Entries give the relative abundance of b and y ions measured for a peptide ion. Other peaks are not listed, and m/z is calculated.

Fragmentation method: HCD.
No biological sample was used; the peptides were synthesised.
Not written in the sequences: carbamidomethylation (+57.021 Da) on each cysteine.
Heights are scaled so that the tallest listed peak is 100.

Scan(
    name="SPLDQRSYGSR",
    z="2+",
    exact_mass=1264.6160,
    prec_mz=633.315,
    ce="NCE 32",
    ions=[(175.119,9,"y1"),(185.092,6,"b2"),(298.176,2,"b3"),(319.172,3,"y3"),(413.203,4,"b4"),(427.217,100,"y7++"),(482.236,3,"y4"),(484.731,5,"y8++"),(541.273,3,"y9++"),(569.268,8,"y5"),(589.799,4,"y10++"),(697.363,3,"b6"),(853.427,1,"y7"),(947.458,1,"b8"),(1091.512,4,"b10")]
)

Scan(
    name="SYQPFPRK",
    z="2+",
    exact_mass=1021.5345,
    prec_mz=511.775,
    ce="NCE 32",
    ions=[(147.113,10,"y1"),(251.103,15,"b2"),(322.698,3,"y5++"),(379.161,5,"b3"),(400.267,9,"y3"),(547.335,5,"y4"),(644.388,100,"y5"),(772.446,13,"y6"),(876.436,2,"b7")]
)

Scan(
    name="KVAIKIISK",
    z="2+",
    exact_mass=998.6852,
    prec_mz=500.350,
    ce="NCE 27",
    ions=[(147.113,11,"y1"),(228.171,18,"b2"),(234.145,24,"y2"),(299.208,5,"b3"),(347.229,8,"y3"),(386.768,9,"y7++"),(412.292,9,"b4"),(427.297,3,"b8++"),(436.302,28,"y8++"),(460.313,9,"y4"),(540.387,6,"b5"),(588.408,17,"y5"),(653.471,7,"b6"),(701.492,15,"y6"),(766.555,14,"b7"),(772.529,100,"y7"),(853.587,9,"b8"),(871.598,51,"y8")]
)